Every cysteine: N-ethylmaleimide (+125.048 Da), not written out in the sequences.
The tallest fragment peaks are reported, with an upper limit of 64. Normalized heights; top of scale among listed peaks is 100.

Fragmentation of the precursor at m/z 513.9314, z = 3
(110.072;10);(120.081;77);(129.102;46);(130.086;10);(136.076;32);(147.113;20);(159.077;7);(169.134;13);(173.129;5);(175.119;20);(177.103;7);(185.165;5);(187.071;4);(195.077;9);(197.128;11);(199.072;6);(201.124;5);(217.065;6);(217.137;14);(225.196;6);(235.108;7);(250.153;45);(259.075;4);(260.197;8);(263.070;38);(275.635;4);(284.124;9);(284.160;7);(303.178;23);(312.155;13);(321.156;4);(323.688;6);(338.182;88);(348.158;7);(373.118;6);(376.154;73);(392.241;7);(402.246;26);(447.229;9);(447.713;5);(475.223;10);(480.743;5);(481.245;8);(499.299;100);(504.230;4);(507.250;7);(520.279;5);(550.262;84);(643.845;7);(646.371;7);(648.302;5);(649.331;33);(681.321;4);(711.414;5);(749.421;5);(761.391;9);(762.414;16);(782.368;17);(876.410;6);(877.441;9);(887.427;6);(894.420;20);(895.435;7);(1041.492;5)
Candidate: YKEVTGTDFPVAGR
ID confidence: 0.99
Mass error: -0.3 ppm | Bond coverage: 7 of 13 | Measured neutral mass: 1538.772 Da
Fragment matches: imm F 120.081; imm Y 136.076; y1 175.119; y5 2+ 250.153; y3 303.178; y6 2+ 323.688; y4 402.246; b8 2+ 447.713; y5 499.299; b4 520.279; y6 646.371; y7 761.391; b8-H2O 876.410; b8 894.420; b9 1041.492
Probably co-isolated: M[Oxidation]DLVPDYR [z=2] - b2 263.070; y2 338.182; b3 376.154; b4 475.223; y4 550.262; y5 649.331; y6 762.414; y7 877.441

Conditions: Sample from Drosophila melanogaster. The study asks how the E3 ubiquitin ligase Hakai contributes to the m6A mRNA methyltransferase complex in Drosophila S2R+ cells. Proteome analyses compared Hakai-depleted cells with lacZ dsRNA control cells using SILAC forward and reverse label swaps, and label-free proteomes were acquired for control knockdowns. Conditions of this sample: strain: S2R+; material: cells; genotype: control knockdown (lacZ dsRNA). Protein digestion was performed with trypsin. Fragmentation was carried out by HCD, with Q Exactive Plus as the instrument.